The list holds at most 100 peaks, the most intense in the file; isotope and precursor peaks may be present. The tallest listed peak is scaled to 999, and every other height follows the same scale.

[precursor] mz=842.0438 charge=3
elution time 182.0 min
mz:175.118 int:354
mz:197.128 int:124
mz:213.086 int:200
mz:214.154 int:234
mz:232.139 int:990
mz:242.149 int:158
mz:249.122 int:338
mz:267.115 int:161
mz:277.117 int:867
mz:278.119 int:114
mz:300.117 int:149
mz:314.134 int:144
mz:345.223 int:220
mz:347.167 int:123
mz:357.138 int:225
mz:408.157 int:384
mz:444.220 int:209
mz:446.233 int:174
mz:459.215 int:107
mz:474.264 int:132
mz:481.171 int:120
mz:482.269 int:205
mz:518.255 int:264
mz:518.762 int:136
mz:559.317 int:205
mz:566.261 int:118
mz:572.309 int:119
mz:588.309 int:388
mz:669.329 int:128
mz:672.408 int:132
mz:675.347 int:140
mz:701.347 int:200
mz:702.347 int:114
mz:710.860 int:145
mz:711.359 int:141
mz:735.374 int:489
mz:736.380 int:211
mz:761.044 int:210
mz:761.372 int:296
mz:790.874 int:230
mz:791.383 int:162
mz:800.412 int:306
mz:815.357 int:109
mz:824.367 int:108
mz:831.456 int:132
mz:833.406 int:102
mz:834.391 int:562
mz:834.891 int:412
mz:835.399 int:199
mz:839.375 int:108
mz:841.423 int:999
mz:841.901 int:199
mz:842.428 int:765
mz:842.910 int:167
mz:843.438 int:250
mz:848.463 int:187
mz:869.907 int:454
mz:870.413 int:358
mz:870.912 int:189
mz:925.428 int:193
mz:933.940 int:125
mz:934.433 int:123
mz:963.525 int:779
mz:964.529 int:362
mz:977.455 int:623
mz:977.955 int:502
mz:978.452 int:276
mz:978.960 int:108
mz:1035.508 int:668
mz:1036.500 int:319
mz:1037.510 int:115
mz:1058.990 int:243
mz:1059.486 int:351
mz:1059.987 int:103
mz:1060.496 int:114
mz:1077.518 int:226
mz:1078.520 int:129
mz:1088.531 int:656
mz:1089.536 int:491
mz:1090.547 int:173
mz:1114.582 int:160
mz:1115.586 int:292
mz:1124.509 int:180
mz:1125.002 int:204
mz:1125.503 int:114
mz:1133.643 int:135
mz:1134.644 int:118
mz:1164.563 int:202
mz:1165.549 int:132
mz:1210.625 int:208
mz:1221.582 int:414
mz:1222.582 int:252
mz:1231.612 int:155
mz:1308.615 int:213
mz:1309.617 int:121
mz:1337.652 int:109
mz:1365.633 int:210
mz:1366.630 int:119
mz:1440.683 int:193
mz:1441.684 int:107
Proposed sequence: FEMYSQASC[Carbamidomethyl]GDDGLPH[Carbamidomethyl]LIVDGR (0.75); or something else (0.25)
Peak labels: [(175.12, "y1"), (232.14, "y2"), (249.12, "a2"), (277.12, "b2"), (278.12, "b2 M+1"), (347.17, "y3"), (408.16, "b3"), (446.23, "y4"), (482.27, "y8++"), (559.32, "y5"), (672.41, "y6"), (710.86, "y13++"), (711.36, "y13++ M+1"), (790.87, "y14++"), (791.38, "y14++ M+1"), (834.39, "y15++"), (834.89, "y15++ M+1"), (835.40, "y15++ M+2"), (848.46, "y7-H2O"), (869.91, "y16++"), (870.41, "y16++ M+1"), (870.91, "y16++ M+2"), (925.43, "y17-NH3++"), (933.94, "y17++"), (963.53, "y8"), (964.53, "y8 M+1"), (977.46, "y18++"), (977.96, "y18++ M+1"), (978.45, "y18++ M+2"), (978.96, "y18++ M+3"), (1058.99, "y19++"), (1059.49, "y19++ M+1"), (1059.99, "y19++ M+2"), (1060.50, "y19++ M+3"), (1124.51, "y20++"), (1125.00, "y20++ M+1"), (1125.50, "y20++ M+2"), (1133.64, "y10"), (1134.64, "y10 M+1")]

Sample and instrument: Sample conditions: organism: Synechococcus; treatment: cyanophage infection. Digested with trypsin. MS/MS on Q Exactive, fragmentation by HCD.